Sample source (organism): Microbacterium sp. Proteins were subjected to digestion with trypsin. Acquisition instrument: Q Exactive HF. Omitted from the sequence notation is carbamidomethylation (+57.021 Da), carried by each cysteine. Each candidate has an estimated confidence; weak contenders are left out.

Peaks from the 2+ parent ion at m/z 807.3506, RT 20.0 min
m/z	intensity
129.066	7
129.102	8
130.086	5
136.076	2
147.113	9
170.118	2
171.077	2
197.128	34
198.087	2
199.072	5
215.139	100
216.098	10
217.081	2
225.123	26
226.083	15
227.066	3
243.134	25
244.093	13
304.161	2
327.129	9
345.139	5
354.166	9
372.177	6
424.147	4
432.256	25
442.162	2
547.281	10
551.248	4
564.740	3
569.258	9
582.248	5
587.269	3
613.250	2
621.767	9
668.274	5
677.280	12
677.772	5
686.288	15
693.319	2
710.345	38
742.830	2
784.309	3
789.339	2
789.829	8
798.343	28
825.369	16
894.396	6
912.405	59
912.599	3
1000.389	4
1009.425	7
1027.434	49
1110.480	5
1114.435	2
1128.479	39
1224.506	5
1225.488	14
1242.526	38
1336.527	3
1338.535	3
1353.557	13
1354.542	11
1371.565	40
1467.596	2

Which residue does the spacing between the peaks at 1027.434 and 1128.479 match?
Gap 101.045: threonine (T), residue mass 101.048.

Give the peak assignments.
129.102 y1-H2O
130.086 y1-NH3
136.076 Imm-Y
147.113 y1
198.087 internal NT-H2O
199.072 internal TD-H2O
215.139 a2
216.098 internal NT
217.081 internal TD
225.123 b2-H2O
226.083 internal EN-H2O
243.134 b2
244.093 internal EN
327.129 internal ENT-H2O
345.139 internal ENT
354.166 b3-H2O
372.177 b3
432.256 y3
547.281 y4
564.740 y9^2+
569.258 b5-H2O
587.269 b5
613.250 y10-NH3^2+
621.767 y10^2+
677.280 y11-H2O^2+
677.772 y11-NH3^2+
686.288 y11^2+
693.319 y5-NH3
710.345 y5
742.830 y12^2+
798.343 prec-H2O^2+
825.369 y6
894.396 y7-H2O
912.405 y7
1009.425 y8-H2O
1027.434 y8
1110.480 y9-H2O
1128.479 y9
1224.506 y10-H2O
1225.488 y10-NH3
1242.526 y10
1338.535 b11
1353.557 y11-H2O
1354.542 y11-NH3
1371.565 y11
1467.596 b12

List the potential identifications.
EIENTDSDYDREK
Est. probability: 99%

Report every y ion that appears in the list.
y1, y3, y4, y5, y6, y7, y8, y9, y10, y11 and y12.

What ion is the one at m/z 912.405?
m/z 912.405 is identified as y7, representing the last 7 residues (SDYDREK), charge 1+.

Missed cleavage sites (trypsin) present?
1 altogether: after R11.